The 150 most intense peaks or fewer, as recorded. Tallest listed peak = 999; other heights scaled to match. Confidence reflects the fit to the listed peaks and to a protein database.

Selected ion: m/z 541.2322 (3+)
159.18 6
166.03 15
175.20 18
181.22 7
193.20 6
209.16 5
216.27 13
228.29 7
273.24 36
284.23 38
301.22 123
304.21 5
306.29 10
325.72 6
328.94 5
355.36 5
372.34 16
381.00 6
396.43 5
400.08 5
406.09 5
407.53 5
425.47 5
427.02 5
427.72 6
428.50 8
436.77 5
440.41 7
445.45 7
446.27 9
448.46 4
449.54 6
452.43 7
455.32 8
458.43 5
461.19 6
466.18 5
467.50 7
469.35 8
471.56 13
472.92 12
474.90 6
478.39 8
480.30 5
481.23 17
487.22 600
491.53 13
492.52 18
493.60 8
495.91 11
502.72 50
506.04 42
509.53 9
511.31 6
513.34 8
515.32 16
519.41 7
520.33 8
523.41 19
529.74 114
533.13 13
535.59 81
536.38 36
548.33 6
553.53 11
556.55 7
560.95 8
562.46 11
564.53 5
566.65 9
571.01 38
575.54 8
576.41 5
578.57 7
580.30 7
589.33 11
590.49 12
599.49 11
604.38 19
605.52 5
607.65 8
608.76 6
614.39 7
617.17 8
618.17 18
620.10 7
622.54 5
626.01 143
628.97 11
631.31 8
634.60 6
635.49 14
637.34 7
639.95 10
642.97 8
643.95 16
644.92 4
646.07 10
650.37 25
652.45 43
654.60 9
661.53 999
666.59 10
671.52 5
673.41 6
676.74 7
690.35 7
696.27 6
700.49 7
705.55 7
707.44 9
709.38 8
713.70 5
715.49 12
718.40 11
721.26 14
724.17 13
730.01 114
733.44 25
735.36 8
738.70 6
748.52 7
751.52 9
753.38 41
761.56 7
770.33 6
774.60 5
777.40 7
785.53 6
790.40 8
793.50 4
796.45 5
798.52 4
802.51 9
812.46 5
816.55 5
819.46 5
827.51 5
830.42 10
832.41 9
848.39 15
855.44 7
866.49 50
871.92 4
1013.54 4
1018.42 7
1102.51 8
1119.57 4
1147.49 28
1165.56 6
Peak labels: {"733.44": "y5", "502.72": "y7(2+) +RD", "626.01": "y9(2+) +MD", "661.53": "y10(2+) +A", "730.01": "y11(2+) +H", "487.22": "y11(3+)", "301.22": "b2 +YH", "652.45": "y10-18(2+)", "273.24": "a2", "535.59": "prec-18(3+)"}
ID: YHAMDRDENWER
Confidence in the match: 99%
Modified residues: none
Calculated monoisotopic mass: 1620.6739 Da
Precursor mass error: +0.5 ppm
Matched intensity: 60%
Bond coverage: 5 of 11
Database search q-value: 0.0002

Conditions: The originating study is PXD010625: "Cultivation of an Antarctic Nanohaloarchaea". Sample conditions: run type: fraction series; organism: Candidatus Nanohaloarchaeum antarcticus with Halorubrum lacusprofundi (enrichment co-culture); material: cells (whole cell protein extract); extract: SDS-PAGE gel slice, in-gel trypsin digest; fraction: gel slice 52-95 kDa. Protease used: trypsin. The instrument was Orbitrap Fusion Lumos. The fragment scans are low resolution (about ±0.5 m/z).